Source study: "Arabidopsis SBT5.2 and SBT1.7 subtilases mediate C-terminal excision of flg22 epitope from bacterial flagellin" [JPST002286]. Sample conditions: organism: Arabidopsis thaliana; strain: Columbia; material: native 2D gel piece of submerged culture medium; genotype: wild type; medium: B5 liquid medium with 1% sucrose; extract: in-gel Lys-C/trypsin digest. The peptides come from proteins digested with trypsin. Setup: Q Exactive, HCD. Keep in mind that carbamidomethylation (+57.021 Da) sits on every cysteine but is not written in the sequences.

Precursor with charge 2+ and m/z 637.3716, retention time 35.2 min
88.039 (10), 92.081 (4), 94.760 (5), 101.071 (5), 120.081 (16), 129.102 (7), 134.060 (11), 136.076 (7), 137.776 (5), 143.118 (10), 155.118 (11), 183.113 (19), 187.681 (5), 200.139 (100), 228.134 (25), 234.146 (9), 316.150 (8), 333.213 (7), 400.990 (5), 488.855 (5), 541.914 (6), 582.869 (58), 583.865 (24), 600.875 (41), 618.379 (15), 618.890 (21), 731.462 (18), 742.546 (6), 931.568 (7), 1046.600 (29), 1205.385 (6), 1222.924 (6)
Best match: NIDSLLATLVSK
P(correct): 0.99
Not ruled out: none in contention
Molecular formula: C56H100N14O19; Calculated monoisotopic mass: 1272.7289 Da; Precursor mass error: -0.2 ppm; Share of listed intensity explained: 46%; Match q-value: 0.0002; Observed mass: 1272.729 Da
Assignments: 200.139: a2; 1046.600: y10; 228.134: b2; 731.462: y7; 618.379: y6; 88.039: immonium D; 234.146: y2; 316.150: internal IDS; 931.568: y9; 129.102: y1-H2O; 333.213: y3